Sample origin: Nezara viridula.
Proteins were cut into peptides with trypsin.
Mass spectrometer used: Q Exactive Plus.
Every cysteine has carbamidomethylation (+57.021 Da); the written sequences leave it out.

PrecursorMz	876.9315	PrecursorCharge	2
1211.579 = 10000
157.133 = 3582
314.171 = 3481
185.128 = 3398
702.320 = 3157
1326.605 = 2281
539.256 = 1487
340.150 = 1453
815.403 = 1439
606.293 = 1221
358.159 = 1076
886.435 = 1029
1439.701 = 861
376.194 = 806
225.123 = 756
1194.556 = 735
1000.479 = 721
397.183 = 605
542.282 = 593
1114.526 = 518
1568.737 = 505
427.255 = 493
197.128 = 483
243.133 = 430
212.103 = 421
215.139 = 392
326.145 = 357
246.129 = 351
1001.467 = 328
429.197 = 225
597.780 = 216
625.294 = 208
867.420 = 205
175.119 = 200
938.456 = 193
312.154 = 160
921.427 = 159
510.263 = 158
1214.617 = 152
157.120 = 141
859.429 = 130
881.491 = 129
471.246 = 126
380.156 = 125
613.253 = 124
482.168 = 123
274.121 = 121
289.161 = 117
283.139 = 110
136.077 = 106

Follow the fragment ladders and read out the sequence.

Precursor (2+) at m/z 876.9315: neutral mass 1751.848 Da.

y series read C-terminus first; origin at water plus a proton (19.018):
y1 175.119: +156.101 = R
y2 289.161: +114.042 = N
y3 376.194: +87.033 = S
y4 539.256: +163.062 = Y
y5 702.320: +163.064 = Y
y6 815.403: +113.083 = L/I
y7 886.435: +71.032 = A
y8 1000.479: +114.044 = N
y9 1114.526: +114.047 = N
y10 1211.579: +97.053 = P
y11 1326.605: +115.026 = D
y12 1439.701: +113.096 = L/I
y13 1568.737: +129.036 = E
From the last y ion to the intact peptide (MH+): 184.12 = a gap that fits A + L/I (order open)

The b ions, taken from the N-terminus, build up from a proton (1.007):
b2 185.128: +184.121 = a gap that fits A + L/I (order open)
b3 314.171: +129.043 = E
b4 427.255: +113.084 = L/I
b5 542.282: +115.027 = D
b(n) 867.420: +325.138 = a stretch that the mass alone does not identify
b(n) 938.456: +71.036 = A

Combined: [gap 184.121]ELDPNNALYYSNR. These steps give only the mass of each gap. Read L as L or I.

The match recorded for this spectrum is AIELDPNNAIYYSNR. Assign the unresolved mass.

AI accounts for the 184.121 gap (calc. 184.121).
Peptide mass: 1751.848 Da (calculated).

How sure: 99%
Peaks accounted for: 136.08 [imm Y], 157.13 [a2], 175.12 [y1], 185.13 [b2], 212.10 [internal-PN], 215.14 [internal-IE-CO], 225.12 [internal-IE-H2O], 243.13 [internal-IE], 289.16 [y2], 314.17 [b3], 326.15 [internal-PNN], 340.15 [internal-ELD-H2O], 358.16 [internal-ELD], 376.19 [y3], 397.18 [internal-PNNA], 427.26 [b4], 471.25 [internal-IELD], 510.26 [internal-PNNAI], 539.26 [y4], 542.28 [b5], 597.78 [y10-NH3++], 606.29 [y10++], 702.32 [y5], 815.40 [y6], 867.42 [b8], 886.44 [y7], 921.43 [b9-NH3], 938.46 [b9], 1000.48 [y8], 1114.53 [y9], 1194.56 [y10-NH3], 1211.58 [y10], 1326.61 [y11], 1439.70 [y12], 1568.74 [y13]